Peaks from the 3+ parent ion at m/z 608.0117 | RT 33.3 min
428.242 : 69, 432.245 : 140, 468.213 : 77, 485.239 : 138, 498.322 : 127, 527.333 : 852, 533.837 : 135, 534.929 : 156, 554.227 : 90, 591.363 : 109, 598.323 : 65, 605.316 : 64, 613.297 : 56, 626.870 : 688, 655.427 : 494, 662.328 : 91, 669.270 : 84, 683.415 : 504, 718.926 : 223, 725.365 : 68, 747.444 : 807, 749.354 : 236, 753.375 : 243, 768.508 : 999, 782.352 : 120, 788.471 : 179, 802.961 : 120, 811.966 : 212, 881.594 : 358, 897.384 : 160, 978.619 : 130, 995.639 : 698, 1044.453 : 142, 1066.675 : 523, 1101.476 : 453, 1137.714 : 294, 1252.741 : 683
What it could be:
* GAAEGAIDAANILKPALAR [0.99]
Modified residues: none
Molecular formula: C79H136N24O25
Theoretical neutral mass: 1821.0108 Da
Mass error: +1.3 ppm
Bonds covered: 12 of 18
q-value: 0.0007
Measured neutral mass: 1821.013 Da
Specificity: one end was not made by the enzyme
Annotated peaks: y9²⁺ (498.32); y5 (527.33); y10²⁺ (533.84); y12²⁺ (626.87); y6 (655.43); y13²⁺ (683.42); y14²⁺ (718.93); y15²⁺ (747.44); y7 (768.51); y16-H2O²⁺ (802.96); y16²⁺ (811.97); y8 (881.59); y9-NH3 (978.62); y9 (995.64); y10 (1066.68); y11 (1137.71); y12 (1252.74)

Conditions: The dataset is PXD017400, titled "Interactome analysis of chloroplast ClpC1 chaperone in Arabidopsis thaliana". In terms of species, the sample is from Arabidopsis thaliana. Sample conditions: material: rosette leaf, StrepTactin affinity eluate. The peptides come from proteins digested with trypsin. Measured on Q Exactive.